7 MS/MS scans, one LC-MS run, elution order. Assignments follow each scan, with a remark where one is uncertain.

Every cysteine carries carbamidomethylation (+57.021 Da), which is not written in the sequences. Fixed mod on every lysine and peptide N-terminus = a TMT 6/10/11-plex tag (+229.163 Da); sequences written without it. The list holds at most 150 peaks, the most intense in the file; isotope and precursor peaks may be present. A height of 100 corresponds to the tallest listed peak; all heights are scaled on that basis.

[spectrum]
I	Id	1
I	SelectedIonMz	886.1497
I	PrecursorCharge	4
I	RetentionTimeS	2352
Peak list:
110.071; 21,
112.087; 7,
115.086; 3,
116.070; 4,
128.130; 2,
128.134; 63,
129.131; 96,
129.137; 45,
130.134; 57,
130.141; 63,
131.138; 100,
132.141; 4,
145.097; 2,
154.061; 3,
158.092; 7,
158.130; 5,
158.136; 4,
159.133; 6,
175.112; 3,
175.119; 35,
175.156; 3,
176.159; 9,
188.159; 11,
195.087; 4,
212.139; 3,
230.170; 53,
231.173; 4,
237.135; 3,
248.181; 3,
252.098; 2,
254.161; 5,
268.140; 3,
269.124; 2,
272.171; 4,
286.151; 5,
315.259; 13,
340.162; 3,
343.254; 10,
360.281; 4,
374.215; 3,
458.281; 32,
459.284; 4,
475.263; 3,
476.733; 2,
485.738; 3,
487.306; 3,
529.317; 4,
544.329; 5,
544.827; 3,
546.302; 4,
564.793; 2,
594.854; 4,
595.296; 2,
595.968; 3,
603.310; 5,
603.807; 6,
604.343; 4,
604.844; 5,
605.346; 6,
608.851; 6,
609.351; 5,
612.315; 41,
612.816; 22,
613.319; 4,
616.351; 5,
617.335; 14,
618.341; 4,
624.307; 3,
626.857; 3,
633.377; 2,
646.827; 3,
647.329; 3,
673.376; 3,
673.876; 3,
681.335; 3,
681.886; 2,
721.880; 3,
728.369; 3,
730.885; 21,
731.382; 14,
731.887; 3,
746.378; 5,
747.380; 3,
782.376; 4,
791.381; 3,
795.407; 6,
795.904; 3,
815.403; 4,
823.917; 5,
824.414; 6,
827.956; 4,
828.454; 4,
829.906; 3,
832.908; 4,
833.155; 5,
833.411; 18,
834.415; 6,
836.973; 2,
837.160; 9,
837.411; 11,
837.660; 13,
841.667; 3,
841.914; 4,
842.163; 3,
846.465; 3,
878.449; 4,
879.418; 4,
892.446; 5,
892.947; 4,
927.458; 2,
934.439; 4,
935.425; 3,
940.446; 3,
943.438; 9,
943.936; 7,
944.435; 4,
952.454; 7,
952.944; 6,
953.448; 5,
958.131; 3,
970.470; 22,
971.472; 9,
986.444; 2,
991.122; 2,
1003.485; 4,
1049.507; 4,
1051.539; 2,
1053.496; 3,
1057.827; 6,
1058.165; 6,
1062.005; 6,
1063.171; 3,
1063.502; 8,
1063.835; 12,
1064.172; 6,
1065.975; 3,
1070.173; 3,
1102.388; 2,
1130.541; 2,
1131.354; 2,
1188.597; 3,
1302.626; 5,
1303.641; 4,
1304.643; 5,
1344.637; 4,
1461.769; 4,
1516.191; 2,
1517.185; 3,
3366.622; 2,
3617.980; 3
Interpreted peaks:
mz,ion
175.12,y1 +R
374.22,y3 +AQ
475.26,y4 +T
546.30,y5 +A
617.34,y6 +A
746.38,y7 +E
833.41,y8 +S
970.47,y9 +H
485.74,y9^2
612.32,y11^2 +PR
343.25,b1 +I
458.28,b2 +D
529.32,b3 +A
616.35,b4 +S
487.31,b5^2 +K
544.33,b6^2 +N
608.85,b7^2 +E
673.38,b8^2 +E
730.89,b9^2 +D
795.41,b10^2 +E
823.92,b11^2 +G
892.45,b12^2 +H
595.30,b12^3
624.31,b13^3 +S
158.09,y1-NH3
286.15,y2-NH3
728.37,y7-H2O
815.40,y8-H2O
952.45,y9-H2O
476.73,y9-H2O^2
603.31,y11-H2O^2
603.81,y11-NH3^2
646.83,y12-H3PO4^2
721.88,b9-H2O^2
315.26,a1
195.09,internal GH
254.16,internal PR
110.07,immonium H
112.09,immonium R-NH3
230.17,tag ion
128.13,reporter ion
128.13,reporter ion
129.13,reporter ion
129.14,reporter ion
130.13,reporter ion
130.14,reporter ion
131.14,reporter ion
132.14,reporter ion iso1
231.17,tag ion iso1
459.28,b2 iso1
544.83,b6^2 iso1
609.35,b7^2 iso1
612.82,y11^2 iso1
613.32,y11^2 iso2
618.34,y6 iso1
647.33,y12-H3PO4^2 iso1
673.88,b8^2 iso1
731.38,b9^2 iso1
731.89,b9^2 iso2
747.38,y7 iso1
795.90,b10^2 iso1
824.41,b11^2 iso1
834.42,y8 iso1
892.95,b12^2 iso1
971.47,y9 iso1
Shortlist:
* IDASKNEEDEGHSNS(+79.97)S(+79.97)PRHSEAATAQR	fair
* IDASKNEEDEGHS(+79.97)NSS(+79.97)PRHSEAATAQR	speculative
Same sequence; the site is what is uncertain.
Species: Homo sapiens
Precursor neutral mass: 3540.570 Da

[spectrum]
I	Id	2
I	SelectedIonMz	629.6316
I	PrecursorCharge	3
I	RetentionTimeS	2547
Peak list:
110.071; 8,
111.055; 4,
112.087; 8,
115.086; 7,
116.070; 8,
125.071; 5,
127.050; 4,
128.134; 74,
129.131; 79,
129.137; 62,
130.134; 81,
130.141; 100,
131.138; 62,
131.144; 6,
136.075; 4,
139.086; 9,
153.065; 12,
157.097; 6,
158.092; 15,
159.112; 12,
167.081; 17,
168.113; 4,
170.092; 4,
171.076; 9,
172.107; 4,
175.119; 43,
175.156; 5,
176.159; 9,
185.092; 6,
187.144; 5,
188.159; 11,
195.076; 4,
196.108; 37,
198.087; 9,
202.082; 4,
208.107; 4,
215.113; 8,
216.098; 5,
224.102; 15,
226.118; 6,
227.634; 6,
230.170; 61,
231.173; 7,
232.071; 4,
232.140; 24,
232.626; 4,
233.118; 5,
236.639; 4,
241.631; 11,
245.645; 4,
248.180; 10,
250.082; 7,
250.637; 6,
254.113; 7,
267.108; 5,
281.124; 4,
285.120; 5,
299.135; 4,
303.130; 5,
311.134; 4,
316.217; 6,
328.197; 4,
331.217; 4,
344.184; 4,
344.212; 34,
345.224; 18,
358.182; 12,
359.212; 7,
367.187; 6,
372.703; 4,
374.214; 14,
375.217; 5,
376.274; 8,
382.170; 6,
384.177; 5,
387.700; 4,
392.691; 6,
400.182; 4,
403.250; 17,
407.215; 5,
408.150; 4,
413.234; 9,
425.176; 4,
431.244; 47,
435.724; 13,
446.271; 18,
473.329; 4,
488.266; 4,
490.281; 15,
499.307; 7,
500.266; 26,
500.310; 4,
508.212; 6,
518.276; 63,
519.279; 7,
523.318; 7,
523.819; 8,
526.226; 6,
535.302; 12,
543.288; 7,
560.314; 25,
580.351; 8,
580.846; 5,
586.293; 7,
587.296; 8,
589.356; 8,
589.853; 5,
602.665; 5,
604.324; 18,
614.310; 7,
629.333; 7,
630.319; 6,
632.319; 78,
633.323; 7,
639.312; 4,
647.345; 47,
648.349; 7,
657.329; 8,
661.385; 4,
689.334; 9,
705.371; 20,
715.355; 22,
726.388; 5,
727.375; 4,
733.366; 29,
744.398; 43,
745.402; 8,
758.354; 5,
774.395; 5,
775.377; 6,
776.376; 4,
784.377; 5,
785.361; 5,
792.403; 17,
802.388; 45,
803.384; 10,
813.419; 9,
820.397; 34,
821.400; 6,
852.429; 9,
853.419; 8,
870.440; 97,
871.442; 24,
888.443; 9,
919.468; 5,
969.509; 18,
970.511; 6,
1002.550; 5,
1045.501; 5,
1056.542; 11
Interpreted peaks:
mz,ion
175.12,y1 +R
232.14,y2 +G
345.22,y3 +I
446.27,y4 +T
560.31,y5 +N
647.35,y6 +S
744.40,y7 +P
372.70,y7^2
344.21,b1 +N
431.24,b2 +S
518.28,b3 +S
632.32,b4 +N
733.37,b5 +T
820.40,b6 +S
919.47,b7 +V
158.09,y1-NH3
215.11,y2-NH3
328.20,y3-NH3
543.29,y5-NH3
726.39,y7-H2O
727.38,y7-NH3
813.42,y8-H3PO4
407.22,y8-H3PO4^2
870.44,y9-H3PO4
435.72,y9-H3PO4^2
969.51,y10-H3PO4
1056.54,y11-H3PO4
413.23,b2-H2O
500.27,b3-H2O
614.31,b4-H2O
715.36,b5-H2O
802.39,b6-H2O
1045.50,b9-H3PO4
316.22,a1
403.25,a2
490.28,a3
604.32,a4
705.37,a5
792.40,a6
157.10,internal VG
167.08,internal PS-H2O
185.09,internal PS
198.09,internal NT-H2O
202.08,internal SN
216.10,internal NT
281.12,internal PSN-H2O
285.12,internal SNT-H2O
299.14,internal PSN
303.13,internal SNT
400.18,internal PSNT
112.09,immonium R-NH3
230.17,tag ion
128.13,reporter ion
129.13,reporter ion
129.14,reporter ion
130.13,reporter ion
130.14,reporter ion
131.14,reporter ion
131.14,reporter ion
231.17,tag ion iso1
519.28,b3 iso1
633.32,b4 iso1
648.35,y6 iso1
745.40,y7 iso1
803.38,b6-H2O iso1
821.40,b6 iso1
871.44,y9-H3PO4 iso1
970.51,y10-H3PO4 iso1
Shortlist:
* NSSNTSVGS(+79.97)PSNTIGR	firm
Share of listed intensity explained: 74%
Species: Homo sapiens
Precursor neutral mass: 1885.873 Da

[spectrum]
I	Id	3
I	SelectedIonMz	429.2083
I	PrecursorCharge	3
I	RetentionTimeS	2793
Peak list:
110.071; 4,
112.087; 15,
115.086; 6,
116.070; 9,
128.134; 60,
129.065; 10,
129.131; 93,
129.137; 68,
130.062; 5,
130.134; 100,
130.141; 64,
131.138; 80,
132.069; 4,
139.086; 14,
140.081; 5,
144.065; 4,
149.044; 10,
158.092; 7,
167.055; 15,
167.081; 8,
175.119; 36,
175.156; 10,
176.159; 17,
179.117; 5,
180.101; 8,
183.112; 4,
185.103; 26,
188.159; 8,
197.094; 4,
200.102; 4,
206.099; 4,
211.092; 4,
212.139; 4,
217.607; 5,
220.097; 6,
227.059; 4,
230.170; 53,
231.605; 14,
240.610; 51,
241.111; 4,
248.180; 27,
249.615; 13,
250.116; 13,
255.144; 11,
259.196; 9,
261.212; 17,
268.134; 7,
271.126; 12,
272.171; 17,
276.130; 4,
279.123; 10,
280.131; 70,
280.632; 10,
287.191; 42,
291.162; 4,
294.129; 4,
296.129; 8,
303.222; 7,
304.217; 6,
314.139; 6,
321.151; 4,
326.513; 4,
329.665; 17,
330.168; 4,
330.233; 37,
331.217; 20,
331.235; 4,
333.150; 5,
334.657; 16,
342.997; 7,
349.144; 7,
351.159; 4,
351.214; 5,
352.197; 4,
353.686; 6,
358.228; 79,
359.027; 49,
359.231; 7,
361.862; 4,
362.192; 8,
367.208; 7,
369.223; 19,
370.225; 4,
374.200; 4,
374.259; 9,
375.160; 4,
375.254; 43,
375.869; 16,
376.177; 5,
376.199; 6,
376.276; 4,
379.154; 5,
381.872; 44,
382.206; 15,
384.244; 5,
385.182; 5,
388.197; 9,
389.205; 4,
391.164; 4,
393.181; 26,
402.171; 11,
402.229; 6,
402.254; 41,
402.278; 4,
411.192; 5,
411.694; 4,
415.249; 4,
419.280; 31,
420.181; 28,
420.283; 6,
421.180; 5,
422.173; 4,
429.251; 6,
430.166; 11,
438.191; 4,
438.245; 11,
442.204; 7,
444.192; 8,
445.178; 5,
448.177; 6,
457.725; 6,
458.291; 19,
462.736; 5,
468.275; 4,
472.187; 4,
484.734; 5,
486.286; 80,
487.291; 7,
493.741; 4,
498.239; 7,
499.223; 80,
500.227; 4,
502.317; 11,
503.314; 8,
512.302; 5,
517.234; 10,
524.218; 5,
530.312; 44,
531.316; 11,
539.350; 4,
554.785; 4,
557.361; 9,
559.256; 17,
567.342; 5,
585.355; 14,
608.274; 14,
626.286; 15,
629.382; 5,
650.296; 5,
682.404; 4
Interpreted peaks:
mz,ion
175.12,y1 +R
402.25,y3 +LN
331.22,b1 +T
385.18,b4^2 +S(+79.97)DR
499.22,b6^2 +DL
158.09,y1-NH3
376.18,b4-H2O^2
303.22,a1
112.09,immonium R-NH3
230.17,tag ion
128.13,reporter ion
129.13,reporter ion
129.14,reporter ion
130.13,reporter ion
130.14,reporter ion
131.14,reporter ion
Shortlist:
* TS(+79.97)DRDLNR	tentative
* T(+79.97)SDRDLNR	speculative
Same sequence; the site is what is uncertain.
Species: Homo sapiens
Precursor neutral mass: 1284.603 Da

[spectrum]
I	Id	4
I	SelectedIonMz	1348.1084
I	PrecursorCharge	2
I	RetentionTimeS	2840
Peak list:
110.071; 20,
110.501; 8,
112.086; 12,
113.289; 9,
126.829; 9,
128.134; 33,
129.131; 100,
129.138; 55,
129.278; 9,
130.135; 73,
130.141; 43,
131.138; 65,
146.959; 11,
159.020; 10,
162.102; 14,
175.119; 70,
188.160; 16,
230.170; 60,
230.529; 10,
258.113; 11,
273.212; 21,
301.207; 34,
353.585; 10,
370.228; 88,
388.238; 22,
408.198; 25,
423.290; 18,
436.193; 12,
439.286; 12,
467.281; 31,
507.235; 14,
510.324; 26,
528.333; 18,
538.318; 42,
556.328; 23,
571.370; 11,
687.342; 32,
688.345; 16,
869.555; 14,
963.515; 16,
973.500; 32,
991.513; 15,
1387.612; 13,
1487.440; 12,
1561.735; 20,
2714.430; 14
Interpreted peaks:
mz,ion
175.12,y1 +R
301.21,b1 +A
388.24,b2 +S
556.33,b4 +PA
991.51,b9
370.23,b2-H2O
467.28,b3-H2O
538.32,b4-H2O
973.50,b9-H2O
273.21,a1
528.33,a4
963.52,a9
436.19,internal PGSGH
110.07,immonium H
112.09,immonium R-NH3
230.17,tag ion
128.13,reporter ion
129.13,reporter ion
129.14,reporter ion
130.14,reporter ion
130.14,reporter ion
131.14,reporter ion
Shortlist:
* ASPAPGSGHPEGPGAHLDM(+15.99)NS(+79.97)LDR	tentative
* AS(+79.97)PAPGSGHPEGPGAHLDM(+15.99)NSLDR	speculative
* ASPAPGS(+79.97)GHPEGPGAHLDM(+15.99)NSLDR	speculative
Same sequence; the site is what is uncertain.
Precursor neutral mass: 2694.202 Da

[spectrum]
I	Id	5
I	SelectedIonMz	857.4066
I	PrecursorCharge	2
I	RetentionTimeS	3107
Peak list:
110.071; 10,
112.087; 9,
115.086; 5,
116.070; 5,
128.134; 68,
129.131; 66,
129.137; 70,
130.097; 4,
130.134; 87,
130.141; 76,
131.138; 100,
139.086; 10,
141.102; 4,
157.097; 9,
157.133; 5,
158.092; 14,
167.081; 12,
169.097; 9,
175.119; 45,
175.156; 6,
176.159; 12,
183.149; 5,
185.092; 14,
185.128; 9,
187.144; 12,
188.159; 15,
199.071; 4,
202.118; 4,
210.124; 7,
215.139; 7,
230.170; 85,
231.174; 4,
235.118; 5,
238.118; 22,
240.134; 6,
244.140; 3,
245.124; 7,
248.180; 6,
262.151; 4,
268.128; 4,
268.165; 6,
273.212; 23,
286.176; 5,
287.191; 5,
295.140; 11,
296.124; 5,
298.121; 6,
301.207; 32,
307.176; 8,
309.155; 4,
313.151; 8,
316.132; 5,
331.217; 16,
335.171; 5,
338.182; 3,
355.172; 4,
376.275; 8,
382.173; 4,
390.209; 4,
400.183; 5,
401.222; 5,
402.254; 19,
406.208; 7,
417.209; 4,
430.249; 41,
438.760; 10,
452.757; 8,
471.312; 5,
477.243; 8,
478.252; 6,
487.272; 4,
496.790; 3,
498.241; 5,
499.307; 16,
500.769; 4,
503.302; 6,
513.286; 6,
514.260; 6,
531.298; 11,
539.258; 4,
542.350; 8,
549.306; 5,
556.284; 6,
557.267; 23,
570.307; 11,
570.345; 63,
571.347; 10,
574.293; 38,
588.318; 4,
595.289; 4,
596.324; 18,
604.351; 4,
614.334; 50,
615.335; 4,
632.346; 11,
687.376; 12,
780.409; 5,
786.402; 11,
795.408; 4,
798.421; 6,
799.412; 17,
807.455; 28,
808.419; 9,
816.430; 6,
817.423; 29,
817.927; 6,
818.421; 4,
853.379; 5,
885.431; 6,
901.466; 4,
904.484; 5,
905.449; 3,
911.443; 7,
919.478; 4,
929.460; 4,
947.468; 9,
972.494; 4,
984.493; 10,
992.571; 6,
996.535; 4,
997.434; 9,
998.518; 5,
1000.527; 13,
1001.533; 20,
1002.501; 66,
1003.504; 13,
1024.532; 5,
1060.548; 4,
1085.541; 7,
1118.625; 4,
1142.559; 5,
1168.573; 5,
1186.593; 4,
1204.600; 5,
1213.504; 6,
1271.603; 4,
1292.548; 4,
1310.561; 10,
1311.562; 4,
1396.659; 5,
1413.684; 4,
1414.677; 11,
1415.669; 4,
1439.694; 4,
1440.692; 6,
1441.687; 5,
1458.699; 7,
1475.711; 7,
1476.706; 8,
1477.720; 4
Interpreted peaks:
mz,ion
175.12,y1 +R
262.15,y2 +S
390.21,y3 +Q
477.24,y4 +S
574.29,y5 +P
687.38,y6 +I
905.45,y8 +SM
1002.50,y9 +P
301.21,b1 +A
430.25,b2 +E
531.30,b3 +T
158.09,y1-NH3
244.14,y2-H2O
245.12,y2-NH3
556.28,y5-H2O
557.27,y5-NH3
984.49,y9-H2O
1085.54,y10-H3PO4
1186.59,y11-H3PO4
513.29,b3-H2O
614.33,b4-H3PO4
798.42,b6-H3PO4
929.46,b7-H3PO4
273.21,a1
402.25,a2
503.30,a3
808.42,parent-H3PO4^2
295.14,internal PSQ-H2O
298.12,internal PSM-H2O
313.15,internal PSQ
316.13,internal PSM
400.18,internal PSQS
112.09,immonium R-NH3
230.17,tag ion
128.13,reporter ion
129.13,reporter ion
129.14,reporter ion
130.13,reporter ion
130.14,reporter ion
131.14,reporter ion
231.17,tag ion iso1
615.34,b4-H3PO4 iso1
1003.50,y9 iso1
Shortlist:
* AETT(+79.97)PSMIPSQSR	good
* AETTPS(+79.97)MIPSQSR	speculative
Same sequence; the site is what is uncertain.
Share of listed intensity explained: 56%
Species: Homo sapiens
Precursor neutral mass: 1712.799 Da

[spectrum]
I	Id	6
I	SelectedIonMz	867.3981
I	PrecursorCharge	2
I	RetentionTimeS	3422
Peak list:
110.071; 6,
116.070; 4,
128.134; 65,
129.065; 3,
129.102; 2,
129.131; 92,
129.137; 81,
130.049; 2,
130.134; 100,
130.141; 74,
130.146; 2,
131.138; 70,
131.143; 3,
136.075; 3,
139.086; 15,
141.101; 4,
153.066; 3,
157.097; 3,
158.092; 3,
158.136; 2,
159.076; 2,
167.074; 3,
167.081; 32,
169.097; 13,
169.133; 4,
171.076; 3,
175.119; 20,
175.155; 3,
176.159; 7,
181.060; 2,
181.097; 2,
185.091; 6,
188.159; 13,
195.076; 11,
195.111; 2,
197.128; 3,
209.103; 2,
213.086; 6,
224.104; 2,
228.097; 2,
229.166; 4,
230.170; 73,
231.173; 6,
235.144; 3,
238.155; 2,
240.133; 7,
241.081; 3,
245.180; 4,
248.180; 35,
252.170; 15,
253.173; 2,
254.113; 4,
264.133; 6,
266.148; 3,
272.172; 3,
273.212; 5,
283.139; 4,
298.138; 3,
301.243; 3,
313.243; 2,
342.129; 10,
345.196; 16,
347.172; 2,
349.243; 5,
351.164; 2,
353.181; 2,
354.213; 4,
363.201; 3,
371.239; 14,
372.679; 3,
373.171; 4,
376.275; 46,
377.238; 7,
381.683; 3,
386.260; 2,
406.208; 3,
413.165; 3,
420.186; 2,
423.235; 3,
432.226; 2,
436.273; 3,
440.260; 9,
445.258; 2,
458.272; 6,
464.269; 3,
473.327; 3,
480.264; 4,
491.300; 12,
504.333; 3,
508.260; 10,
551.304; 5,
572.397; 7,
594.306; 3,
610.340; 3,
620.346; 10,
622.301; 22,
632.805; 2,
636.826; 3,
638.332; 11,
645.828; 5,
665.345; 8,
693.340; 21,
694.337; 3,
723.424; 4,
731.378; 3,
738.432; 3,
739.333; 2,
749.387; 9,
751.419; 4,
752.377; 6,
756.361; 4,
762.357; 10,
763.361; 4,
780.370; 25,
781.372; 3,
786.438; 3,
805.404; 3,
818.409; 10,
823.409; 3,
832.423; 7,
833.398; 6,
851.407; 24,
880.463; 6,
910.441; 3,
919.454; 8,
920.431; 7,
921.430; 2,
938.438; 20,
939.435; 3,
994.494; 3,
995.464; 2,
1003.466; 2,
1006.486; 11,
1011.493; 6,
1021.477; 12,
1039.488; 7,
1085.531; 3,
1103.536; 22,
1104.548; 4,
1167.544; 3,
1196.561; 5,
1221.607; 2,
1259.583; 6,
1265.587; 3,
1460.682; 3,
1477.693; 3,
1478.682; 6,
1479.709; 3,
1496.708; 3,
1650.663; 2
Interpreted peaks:
mz,ion
175.12,y1 +R
371.24,y3 +PV
377.24,b1 +F
464.27,b2 +S
551.30,b3 +S
638.33,b4 +S
751.42,b5 +I
880.46,b6 +E
994.49,b7 +N
1196.56,b9 +SD
158.09,y1-NH3
354.21,y3-NH3
440.26,y4-H3PO4
756.36,y7-H3PO4
1259.58,y12-H3PO4
1265.59,b10-H3PO4
349.24,a1
436.27,a2
610.34,a4
723.42,a5
818.41,parent-H3PO4^2
230.17,tag ion
128.13,reporter ion
129.13,reporter ion
129.14,reporter ion
130.13,reporter ion
130.14,reporter ion
130.15,reporter ion
131.14,reporter ion
131.14,reporter ion
231.17,tag ion iso1
Shortlist:
* FSSSIENSDS(+79.97)PVR	fair
* FSSSIENS(+79.97)DSPVR	speculative
Same sequence; the site is what is uncertain.
Species: Homo sapiens
Precursor neutral mass: 1732.782 Da

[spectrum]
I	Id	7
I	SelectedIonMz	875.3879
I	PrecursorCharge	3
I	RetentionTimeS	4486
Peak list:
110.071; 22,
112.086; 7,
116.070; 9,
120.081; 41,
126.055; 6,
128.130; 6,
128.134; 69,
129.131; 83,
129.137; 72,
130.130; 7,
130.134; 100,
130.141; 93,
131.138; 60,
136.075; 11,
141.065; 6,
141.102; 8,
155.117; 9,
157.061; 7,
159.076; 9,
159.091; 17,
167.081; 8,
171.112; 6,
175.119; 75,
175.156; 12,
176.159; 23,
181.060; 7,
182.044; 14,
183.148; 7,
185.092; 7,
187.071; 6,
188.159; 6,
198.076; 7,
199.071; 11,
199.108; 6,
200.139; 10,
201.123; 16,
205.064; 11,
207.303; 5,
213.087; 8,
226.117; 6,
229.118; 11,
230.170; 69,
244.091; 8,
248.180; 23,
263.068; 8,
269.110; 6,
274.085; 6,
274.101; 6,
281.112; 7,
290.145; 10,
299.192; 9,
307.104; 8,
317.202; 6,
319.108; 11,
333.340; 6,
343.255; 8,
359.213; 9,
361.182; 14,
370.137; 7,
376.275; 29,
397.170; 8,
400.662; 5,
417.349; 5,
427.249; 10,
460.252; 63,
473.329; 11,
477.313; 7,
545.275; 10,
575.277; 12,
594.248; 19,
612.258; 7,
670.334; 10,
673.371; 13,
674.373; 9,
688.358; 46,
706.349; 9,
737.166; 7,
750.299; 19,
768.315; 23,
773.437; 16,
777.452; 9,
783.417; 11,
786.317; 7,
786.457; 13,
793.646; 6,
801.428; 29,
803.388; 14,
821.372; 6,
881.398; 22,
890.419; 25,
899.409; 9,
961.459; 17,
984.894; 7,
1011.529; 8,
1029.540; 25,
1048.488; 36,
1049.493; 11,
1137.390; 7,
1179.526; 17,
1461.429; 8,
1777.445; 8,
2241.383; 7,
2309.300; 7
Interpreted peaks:
mz,ion
175.12,y1 +R
290.15,y2 +D
361.18,y3 +A
460.25,y4 +V
575.28,y5 +D
688.36,y6 +L
803.39,y7 +D
890.42,y8 +S
961.46,y9 +A
1048.49,y10 +S
1179.53,y11 +M
397.17,b1 +S(+79.97)
612.26,b3 +QS
786.32,b5 +SS
899.41,b6 +L
427.25,b2-H3PO4
594.25,b3-H2O
768.32,b5-H2O
801.43,b6-H3PO4
881.40,b6-H2O
1029.54,b8-H3PO4
274.10,internal ASD
319.11,internal M(+15.99)GN
112.09,immonium R-NH3
230.17,tag ion
128.13,reporter ion
128.13,reporter ion
129.13,reporter ion
129.14,reporter ion
130.13,reporter ion
130.13,reporter ion
130.14,reporter ion
131.14,reporter ion
1049.49,y10 iso1
Shortlist:
* S(+79.97)QSSSLLDM(+15.99)GNMSASDLDVADR	good
* SQS(+79.97)SSLLDM(+15.99)GNMSASDLDVADR	speculative
Same sequence; the site is what is uncertain.
Share of listed intensity explained: 61%
Species: Homo sapiens
Precursor neutral mass: 2623.142 Da

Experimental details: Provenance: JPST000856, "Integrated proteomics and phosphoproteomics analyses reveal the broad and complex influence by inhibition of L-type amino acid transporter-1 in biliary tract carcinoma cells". The biological material was derived from Homo sapiens. Recorded for this sample: strain: KKU-100; material: biliary tract cancer cells; extract: IMAC phosphopeptide enrichment. Enzymatic digestion was performed using trypsin. Measurements were performed with Q Exactive as the instrument.